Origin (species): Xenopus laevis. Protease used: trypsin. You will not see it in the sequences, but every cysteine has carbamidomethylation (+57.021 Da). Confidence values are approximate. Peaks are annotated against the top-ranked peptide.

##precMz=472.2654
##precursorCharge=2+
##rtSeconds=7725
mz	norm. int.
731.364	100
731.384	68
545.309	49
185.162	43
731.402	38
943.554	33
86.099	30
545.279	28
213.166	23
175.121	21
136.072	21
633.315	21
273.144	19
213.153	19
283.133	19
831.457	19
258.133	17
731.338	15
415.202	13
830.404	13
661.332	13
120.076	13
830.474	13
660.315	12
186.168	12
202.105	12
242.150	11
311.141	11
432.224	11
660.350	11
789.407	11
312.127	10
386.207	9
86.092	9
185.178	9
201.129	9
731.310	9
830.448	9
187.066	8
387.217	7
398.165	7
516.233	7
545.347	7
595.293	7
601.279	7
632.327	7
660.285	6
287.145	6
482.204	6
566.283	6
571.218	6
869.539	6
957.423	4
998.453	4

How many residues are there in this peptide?
Number of residues: 8.

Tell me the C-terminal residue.
Arginine, symbol R.

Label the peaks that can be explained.
86.099 -> imm(L/I), 175.121 -> y1, 185.162 -> a2, 186.168 -> a2 isotope, 213.166 -> b2, 287.145 -> y2-NH3, 415.202 -> y3-NH3, 432.224 -> y3, 545.309 -> y4, 660.350 -> y5, 731.364 -> y6, 830.448 -> y7

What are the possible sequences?
IVADIQER
Assignment confidence: 98%
Not ruled out: -

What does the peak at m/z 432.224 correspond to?
What appears at m/z 432.224 is y3, namely the last 3 residues (QER), charge 1+.

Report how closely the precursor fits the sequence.
The calculated m/z comes out at 472.2640, for an error of +3.0 ppm.

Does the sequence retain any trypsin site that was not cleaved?
Zero.